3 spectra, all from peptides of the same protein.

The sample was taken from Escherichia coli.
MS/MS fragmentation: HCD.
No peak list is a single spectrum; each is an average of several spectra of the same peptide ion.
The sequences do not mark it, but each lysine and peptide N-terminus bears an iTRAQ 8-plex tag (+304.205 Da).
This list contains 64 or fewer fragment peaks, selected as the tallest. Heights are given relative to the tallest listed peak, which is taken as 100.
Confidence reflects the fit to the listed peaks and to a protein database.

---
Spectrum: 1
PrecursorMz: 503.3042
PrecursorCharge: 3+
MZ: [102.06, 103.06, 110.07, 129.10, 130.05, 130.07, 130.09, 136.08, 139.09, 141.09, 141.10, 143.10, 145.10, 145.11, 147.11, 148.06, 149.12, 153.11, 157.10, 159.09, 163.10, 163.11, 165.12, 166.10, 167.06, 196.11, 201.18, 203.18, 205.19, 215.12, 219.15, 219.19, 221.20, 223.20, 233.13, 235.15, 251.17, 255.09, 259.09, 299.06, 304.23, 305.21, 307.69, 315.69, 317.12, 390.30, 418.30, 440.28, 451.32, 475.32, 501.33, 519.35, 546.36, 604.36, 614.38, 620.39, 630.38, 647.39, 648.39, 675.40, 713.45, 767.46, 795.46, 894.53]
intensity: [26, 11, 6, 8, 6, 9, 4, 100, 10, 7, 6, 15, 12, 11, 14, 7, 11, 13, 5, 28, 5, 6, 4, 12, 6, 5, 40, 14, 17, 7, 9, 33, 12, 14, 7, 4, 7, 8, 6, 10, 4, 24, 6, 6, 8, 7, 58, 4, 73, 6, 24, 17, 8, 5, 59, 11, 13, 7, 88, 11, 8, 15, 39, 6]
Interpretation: LTEFVYK - 0.99
Fragment assignments: Imm-E at 102.06; Imm-Y at 136.08; intact tag at 305.21; y2++ at 307.69; a1+ at 390.30; b1+ at 418.30; y1+ at 451.32; b2-H2O+ at 501.33; b2+ at 519.35; y2+ at 614.38; a3+ at 620.39; b3-H2O+ at 630.38; b3+ at 648.39; y3+ at 713.45; a4+ at 767.46; b4+ at 795.46; b5+ at 894.53

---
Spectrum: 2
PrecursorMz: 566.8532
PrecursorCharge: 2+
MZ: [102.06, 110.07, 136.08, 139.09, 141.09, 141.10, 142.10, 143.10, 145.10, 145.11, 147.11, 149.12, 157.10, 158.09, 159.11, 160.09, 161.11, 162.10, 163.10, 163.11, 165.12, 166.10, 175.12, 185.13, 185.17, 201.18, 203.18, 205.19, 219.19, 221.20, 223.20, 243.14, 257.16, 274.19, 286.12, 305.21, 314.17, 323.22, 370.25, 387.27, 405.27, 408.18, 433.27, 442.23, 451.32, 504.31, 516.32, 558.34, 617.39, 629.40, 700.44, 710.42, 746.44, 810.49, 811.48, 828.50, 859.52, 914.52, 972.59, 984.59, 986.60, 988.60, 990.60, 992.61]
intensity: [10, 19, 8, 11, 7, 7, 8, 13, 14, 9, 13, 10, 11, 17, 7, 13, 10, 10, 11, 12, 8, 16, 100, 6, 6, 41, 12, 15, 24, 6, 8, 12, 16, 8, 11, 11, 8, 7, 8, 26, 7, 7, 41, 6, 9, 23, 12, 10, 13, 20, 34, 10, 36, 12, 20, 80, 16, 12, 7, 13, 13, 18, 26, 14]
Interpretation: QALELVR - 0.99
Fragment assignments: Imm-E at 102.06; y1-NH3+ at 158.09; y1+ at 175.12; y2-NH3+ at 257.16; y2+ at 274.19; intact tag at 305.21; internal ALE at 314.17; y3-NH3+ at 370.25; y3+ at 387.27; a1+ at 405.27; b1+ at 433.27; b2+ at 504.31; y4+ at 516.32; prec-NH3++ at 558.34; b3+ at 617.39; y5+ at 629.40; y6+ at 700.44; b4+ at 746.44; b5+ at 859.52

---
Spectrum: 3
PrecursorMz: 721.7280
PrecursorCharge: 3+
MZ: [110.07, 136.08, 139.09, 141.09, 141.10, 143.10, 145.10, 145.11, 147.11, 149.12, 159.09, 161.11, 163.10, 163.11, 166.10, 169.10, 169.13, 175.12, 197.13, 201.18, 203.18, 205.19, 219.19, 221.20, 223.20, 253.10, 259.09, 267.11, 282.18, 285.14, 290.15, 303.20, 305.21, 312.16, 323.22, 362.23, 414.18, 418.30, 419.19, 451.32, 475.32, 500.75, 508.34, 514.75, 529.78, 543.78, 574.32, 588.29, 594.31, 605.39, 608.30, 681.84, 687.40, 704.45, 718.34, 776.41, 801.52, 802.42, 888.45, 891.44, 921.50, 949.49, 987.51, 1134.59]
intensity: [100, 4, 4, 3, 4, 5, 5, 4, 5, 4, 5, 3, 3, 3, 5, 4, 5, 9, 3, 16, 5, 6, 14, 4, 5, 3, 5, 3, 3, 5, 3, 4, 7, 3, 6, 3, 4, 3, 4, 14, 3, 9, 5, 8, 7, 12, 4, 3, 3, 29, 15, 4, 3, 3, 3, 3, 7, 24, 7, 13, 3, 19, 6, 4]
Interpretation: Q[Gln->pyro-Glu]SALDFHEFPVPGK - 0.99
Fragment assignments: Imm-H at 110.07; internal PV-CO at 169.13; internal PV at 197.13; internal HE at 267.11; internal FH at 285.14; y3++ at 303.20; intact tag at 305.21; internal FHE at 414.18; y1+ at 451.32; y2+ at 508.34; b7++ at 543.78; b3+ at 574.32; y3+ at 605.39; b8++ at 608.30; b9++ at 681.84; b4+ at 687.40; y5+ at 801.52; b5+ at 802.42; a6+ at 921.50; b6+ at 949.49

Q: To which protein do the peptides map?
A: NADP-dependent malic enzyme (maeB, P76558).

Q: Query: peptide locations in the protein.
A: QSALDFHEFPVPGK (7-20), LTEFVYK (420-426), QALELVR (650-656).

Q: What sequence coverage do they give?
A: Out of 759 residues, 28; that is 4%.